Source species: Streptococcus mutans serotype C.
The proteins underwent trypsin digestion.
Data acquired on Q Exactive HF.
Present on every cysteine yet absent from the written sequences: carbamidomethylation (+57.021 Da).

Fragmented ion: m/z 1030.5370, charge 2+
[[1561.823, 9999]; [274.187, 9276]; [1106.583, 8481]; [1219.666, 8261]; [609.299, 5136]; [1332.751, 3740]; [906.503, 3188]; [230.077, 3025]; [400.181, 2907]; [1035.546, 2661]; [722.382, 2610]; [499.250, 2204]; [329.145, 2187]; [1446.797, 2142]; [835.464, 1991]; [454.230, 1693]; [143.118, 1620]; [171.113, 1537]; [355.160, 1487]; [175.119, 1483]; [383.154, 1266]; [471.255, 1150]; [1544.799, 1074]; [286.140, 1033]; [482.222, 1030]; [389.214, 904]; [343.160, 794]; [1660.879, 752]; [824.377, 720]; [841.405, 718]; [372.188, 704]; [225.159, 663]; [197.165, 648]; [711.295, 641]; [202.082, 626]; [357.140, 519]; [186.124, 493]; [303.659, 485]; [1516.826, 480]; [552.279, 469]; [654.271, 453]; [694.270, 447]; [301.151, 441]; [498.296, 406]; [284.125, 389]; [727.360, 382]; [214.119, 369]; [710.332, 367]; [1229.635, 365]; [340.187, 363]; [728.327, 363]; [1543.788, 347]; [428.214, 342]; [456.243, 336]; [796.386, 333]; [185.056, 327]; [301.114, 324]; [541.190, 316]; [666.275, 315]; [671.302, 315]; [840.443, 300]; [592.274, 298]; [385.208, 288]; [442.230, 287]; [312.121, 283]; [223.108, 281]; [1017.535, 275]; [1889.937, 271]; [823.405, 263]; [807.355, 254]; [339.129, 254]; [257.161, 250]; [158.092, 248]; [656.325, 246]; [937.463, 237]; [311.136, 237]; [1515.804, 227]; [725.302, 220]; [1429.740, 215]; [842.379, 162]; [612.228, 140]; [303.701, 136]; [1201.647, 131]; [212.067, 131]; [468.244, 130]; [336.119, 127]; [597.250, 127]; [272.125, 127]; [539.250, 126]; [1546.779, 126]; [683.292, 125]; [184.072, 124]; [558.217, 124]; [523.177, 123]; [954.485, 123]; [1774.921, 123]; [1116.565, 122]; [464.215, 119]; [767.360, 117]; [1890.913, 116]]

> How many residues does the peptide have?
Residue count: 19.

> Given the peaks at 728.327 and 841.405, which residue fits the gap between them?
Peak-to-peak difference 113.078; matches leucine or isoleucine (L/I), residue mass 113.084.

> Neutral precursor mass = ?
It is 2059.059 Da, since (m/z − 1.00728) × 2 gives that value.

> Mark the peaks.
175.119 is y1 +R | 274.187 is y2 +V | 389.214 is y3 +D | 552.279 is y4 +Y | 609.299 is y5 +G | 722.382 is y6 +I | 835.464 is y7 +L | 906.503 is y8 +A | 1035.546 is y9 +E | 1106.583 is y10 +A | 1219.666 is y11 +I | 1332.751 is y12 +I | 1446.797 is y13 +N | 1561.823 is y14 +N[Deamidated] | 1660.879 is y15 +V | 1774.921 is y16 +N | 171.113 is b2 +AV | 286.140 is b3 +D | 400.181 is b4 +N | 499.250 is b5 +V | 728.327 is b7 +N[Deamidated]N | 841.405 is b8 +I | 954.485 is b9 +I | 158.092 is y1-NH3 | 257.161 is y2-NH3 | 372.188 is y3-NH3 | 592.274 is y5-NH3 | 1017.535 is y9-H2O | 1201.647 is y11-H2O | 1544.799 is y14-NH3 | 383.154 is b4-NH3 | 482.222 is b5-NH3 | 597.250 is b6-NH3 | 711.295 is b7-NH3 | 824.377 is b8-NH3 | 937.463 is b9-NH3 | 143.118 is a2 | 471.255 is a5 | 186.124 is internal NV-CO | 202.082 is internal DN-CO | 214.119 is internal NV | 230.077 is internal DN | 272.125 is internal AEA | 329.145 is internal VDN | 336.119 is internal GYD | 343.160 is internal N[Deamidated]NI | 385.208 is internal IAEA | 428.214 is internal VDNV | 442.230 is internal VN[Deamidated]NI | 456.243 is internal N[Deamidated]NII

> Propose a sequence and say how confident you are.
AVDNVN[Deamidated]NIIAEALIGYDVR
Estimated confidence: firm

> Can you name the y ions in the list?
y1, y2, y3, y4, y5, y6, y7, y8, y9, y10, y11, y12, y13, y14, y15 and y16.